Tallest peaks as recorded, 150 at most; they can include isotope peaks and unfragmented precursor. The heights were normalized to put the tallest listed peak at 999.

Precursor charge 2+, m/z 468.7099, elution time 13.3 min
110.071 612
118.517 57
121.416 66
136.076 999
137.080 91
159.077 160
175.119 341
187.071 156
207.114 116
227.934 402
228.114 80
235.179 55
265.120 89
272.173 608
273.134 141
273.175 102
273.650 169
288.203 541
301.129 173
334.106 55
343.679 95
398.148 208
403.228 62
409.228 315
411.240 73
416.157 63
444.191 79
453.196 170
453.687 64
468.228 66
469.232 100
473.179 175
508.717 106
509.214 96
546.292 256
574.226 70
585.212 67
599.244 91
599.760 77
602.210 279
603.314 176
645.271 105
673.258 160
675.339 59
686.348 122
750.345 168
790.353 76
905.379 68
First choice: GEM(ox)EADIR
Certainty: 0.99
Mods: oxidation on M3 | Formula: C36H61N11O16S | Cleavages seen: 5 of 7 | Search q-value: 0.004 | Order taken from the database: G1-E2, E4-A5
Matched peaks: y1 at 175.119 | y2 at 288.203 | y3 at 403.228 | y5 at 603.314 | y6 at 750.345 | b2 at 187.071 | b3 at 334.106 | y6-CH4SO at 686.348 | b6-CH4SO at 585.212 | a2 at 159.077

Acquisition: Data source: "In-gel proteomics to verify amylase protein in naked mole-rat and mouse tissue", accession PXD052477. Species listed for the study: Mus musculus and Heterocephalus glaber. Sample conditions: extract: in-gel tryptic digest. Proteins were proteolysed with trypsin. Recorded with HCD fragmentation (instrument: Orbitrap Exploris 480).